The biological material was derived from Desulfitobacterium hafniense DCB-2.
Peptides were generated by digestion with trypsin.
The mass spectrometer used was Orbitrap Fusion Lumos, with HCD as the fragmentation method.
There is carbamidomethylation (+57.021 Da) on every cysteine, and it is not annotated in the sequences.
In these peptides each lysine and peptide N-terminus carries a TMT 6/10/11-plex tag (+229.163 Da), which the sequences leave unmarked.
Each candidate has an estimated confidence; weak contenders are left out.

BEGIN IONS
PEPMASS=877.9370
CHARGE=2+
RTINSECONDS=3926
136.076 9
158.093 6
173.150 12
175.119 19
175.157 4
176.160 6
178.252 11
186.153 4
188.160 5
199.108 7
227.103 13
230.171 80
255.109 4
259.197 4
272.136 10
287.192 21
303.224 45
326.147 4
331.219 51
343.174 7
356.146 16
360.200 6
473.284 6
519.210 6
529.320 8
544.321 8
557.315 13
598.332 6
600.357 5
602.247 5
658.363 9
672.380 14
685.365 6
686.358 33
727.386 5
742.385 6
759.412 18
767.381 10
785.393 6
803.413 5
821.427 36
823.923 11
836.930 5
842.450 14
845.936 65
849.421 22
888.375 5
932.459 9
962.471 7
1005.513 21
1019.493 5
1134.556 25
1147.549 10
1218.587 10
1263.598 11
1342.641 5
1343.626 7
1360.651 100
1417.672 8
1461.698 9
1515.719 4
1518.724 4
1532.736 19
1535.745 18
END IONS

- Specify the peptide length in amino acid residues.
  13 residues in total.

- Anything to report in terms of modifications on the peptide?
  Yes. Reportable: oxidation on M6.

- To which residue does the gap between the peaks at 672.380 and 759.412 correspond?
  The gap is 87.032, which matches serine (S), residue mass 87.032.

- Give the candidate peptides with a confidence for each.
  TPEEYM(ox)SQALANR (high)

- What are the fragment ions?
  {"136.08": "imm Y", "158.09": "y1-NH3", "175.12": "y1", "230.17": "whole tag", "272.14": "y2-NH3", "303.22": "a1", "331.22": "b1", "343.17": "y3-NH3", "356.15": "int(PEE)", "360.20": "y3", "473.28": "y4", "519.21": "int(PEEY)", "529.32": "a3", "544.32": "y5", "557.32": "b3", "658.36": "a4", "672.38": "y6", "686.36": "b4", "742.39": "y7-NH3", "759.41": "y7", "821.43": "a5", "842.45": "y8-CH4SO", "845.94": "parent-CH4SO++", "849.42": "b5", "932.46": "b6-CH4SO", "1005.51": "y9-CH4SO", "1019.49": "b7-CH4SO", "1134.56": "y10-CH4SO", "1147.55": "b8-CH4SO", "1218.59": "b9-CH4SO", "1263.60": "y11-CH4SO", "1360.65": "y12-CH4SO"}

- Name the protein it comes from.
  Outer membrane efflux protein (Dhaf_4480, B8FWI3), residues 218 to 230.

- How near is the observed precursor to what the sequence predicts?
  By calculation the m/z is 877.9327, which means an error of +4.9 ppm.